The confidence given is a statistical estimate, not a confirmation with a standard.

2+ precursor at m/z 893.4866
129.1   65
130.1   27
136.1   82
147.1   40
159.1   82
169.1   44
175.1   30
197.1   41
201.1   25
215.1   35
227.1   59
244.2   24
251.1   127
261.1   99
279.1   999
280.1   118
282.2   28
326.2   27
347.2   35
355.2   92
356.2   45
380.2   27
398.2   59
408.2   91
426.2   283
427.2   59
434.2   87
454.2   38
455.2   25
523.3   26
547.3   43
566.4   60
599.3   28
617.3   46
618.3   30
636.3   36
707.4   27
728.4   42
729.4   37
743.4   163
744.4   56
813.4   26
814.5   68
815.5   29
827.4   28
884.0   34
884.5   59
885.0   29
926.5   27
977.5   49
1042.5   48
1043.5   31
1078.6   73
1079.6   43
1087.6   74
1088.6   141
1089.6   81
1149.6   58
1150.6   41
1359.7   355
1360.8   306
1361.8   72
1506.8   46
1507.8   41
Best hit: none found

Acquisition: In terms of species, the sample is from Homo sapiens. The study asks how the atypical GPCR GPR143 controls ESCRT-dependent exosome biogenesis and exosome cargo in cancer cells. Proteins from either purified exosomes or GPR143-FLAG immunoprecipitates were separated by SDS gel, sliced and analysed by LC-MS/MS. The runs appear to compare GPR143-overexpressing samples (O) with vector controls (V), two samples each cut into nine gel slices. Note that the instrument was Q Exactive. MS2 resolution: low (0.5 m/z tolerance).